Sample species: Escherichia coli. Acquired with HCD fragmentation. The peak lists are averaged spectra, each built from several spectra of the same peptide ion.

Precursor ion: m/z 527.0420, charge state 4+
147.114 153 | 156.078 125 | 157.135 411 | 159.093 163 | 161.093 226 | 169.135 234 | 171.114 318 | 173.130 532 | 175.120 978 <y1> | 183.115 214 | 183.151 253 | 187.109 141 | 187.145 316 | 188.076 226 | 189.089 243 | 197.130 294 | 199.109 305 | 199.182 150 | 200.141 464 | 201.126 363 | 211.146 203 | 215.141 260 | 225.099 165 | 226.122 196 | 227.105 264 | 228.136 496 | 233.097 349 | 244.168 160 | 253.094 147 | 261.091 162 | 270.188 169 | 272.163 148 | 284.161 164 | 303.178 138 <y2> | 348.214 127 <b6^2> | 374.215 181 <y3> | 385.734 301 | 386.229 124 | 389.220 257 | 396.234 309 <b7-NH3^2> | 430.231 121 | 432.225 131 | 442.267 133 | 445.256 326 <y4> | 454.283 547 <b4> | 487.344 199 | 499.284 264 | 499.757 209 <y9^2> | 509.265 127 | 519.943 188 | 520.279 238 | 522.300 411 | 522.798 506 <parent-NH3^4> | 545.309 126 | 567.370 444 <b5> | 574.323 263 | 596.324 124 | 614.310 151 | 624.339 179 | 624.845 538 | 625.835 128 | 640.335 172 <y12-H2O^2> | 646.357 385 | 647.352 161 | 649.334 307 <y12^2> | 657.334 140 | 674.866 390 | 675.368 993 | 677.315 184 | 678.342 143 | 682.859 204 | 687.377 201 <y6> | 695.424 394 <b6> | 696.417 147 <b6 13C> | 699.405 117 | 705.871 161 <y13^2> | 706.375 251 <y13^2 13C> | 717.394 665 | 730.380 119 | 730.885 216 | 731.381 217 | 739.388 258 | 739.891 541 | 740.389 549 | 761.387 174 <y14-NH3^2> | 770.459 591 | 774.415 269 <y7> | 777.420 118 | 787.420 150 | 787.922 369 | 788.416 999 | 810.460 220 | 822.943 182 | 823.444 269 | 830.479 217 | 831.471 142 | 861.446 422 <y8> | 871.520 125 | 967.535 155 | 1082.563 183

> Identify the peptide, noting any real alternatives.
#1 SRPLLQLALDHSSLEAAQR | 0.99

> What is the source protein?
3-keto-L-gulonate-6-phosphate decarboxylase SgbH (sgbH, P37678), residues 2 to 20.

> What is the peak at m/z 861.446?
Assignment for m/z 861.446: y8, i.e. the last 8 residues (SSLEAAQR), charge 1+.

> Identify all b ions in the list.
b4, b5 and b6.

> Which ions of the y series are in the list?
y1, y2, y3, y4, y6, y7, y8, y9, y12 and y13.